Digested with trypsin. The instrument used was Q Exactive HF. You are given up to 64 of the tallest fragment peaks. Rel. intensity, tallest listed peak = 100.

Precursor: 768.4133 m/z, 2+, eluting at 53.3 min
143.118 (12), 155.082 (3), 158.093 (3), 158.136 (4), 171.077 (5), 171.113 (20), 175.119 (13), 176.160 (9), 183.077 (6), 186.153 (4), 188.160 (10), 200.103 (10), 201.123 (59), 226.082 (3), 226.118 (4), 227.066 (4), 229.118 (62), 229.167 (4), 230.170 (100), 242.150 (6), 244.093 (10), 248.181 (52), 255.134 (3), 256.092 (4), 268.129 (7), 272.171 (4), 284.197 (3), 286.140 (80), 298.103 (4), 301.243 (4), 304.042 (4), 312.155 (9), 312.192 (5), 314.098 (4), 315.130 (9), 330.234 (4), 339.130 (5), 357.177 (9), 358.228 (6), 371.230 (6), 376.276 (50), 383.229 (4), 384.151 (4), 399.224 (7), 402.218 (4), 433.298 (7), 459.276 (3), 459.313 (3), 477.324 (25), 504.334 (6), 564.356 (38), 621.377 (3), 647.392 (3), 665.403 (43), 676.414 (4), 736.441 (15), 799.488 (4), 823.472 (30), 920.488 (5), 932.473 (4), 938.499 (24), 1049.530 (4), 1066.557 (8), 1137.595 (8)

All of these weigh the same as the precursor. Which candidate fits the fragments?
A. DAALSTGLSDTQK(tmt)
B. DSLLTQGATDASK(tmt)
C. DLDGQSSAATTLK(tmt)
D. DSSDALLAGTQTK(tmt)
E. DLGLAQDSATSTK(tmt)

Answer: E
In terms of matched b and y ions, the counts are 2 for A, 1 for B, 2 for C, 2 for D and 12 for E.

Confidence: 99%
Fragment annotation: 143.118: int. LG-28, 171.113: int. LG, 200.103: int. AQ, 201.123: a2, 229.118: b2, 230.170: tag ion, 242.150: int. GLA, 244.093: int. QD, 268.129: b3-18, 284.197: int. LGL, 286.140: b3, 315.130: int. AQD, 371.230: a4, 376.276: y1, 399.224: b4, 459.313: y2-18, 477.324: y2, 564.356: y3, 647.392: y4-18, 665.403: y4, 736.441: y5, 823.472: y6, 920.488: y7-18, 938.499: y7, 1049.530: y8-17, 1066.557: y8, 1137.595: y9